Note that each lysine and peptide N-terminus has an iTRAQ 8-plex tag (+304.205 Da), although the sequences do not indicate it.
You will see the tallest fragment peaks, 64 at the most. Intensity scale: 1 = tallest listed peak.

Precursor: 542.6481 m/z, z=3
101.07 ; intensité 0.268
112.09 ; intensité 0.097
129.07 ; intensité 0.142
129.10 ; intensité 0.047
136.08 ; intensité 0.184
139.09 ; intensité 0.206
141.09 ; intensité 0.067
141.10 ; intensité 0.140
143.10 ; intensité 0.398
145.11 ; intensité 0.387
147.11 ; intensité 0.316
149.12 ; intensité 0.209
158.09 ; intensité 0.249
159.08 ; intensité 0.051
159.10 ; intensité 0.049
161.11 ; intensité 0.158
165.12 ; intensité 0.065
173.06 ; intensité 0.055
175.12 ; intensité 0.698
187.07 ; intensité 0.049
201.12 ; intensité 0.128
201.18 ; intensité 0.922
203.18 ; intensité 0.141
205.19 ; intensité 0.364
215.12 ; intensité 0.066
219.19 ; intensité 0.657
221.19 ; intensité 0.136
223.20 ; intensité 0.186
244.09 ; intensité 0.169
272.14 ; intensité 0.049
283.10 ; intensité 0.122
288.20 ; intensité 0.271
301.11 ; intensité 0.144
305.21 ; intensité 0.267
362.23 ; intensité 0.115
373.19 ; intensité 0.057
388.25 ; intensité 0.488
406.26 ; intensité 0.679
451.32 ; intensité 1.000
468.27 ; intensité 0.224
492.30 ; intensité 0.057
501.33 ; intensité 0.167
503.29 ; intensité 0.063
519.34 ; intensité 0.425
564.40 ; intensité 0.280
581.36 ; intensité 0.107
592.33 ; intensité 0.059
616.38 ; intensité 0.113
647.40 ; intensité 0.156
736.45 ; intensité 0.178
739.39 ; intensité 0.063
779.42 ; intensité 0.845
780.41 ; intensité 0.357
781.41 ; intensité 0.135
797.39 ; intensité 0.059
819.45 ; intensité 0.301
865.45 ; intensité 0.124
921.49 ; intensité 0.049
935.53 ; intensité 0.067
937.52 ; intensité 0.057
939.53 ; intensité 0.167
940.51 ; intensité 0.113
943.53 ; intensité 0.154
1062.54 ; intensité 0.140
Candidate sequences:
- TIQGDAGDLK: confident
Chemical formula: C56[13C]14H120N18[15N]2O23; Precursor mass error: -1.3 ppm; Intensity explained: 29%; Backbone bonds with an ion: 7 of 9; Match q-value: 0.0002; Measured neutral mass: 1624.922 Da
Peak identities: Q immonium 101.07, int GDA 244.09, int QGD 301.11, whole tag 305.21, b1 406.26, y1 451.32, b2-H2O 501.33, b2 519.34, y2 564.40, b3 647.40, y4 736.45, b5 819.45, b8 1062.54

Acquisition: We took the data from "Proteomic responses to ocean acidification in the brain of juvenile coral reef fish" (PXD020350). The biological material was derived from Acanthochromis polyacanthus. The sample: material: whole brain; time: juvenile, 5 weeks old; extract: protein, tryptic peptides, SCX fractionated; mixed channels: control and elevated CO2 (short-term, long-term, inter-generational) for sensitive and tolerant parental phenotypes. Enzyme used for proteolysis: trypsin. The measurements were made on Q Exactive HF.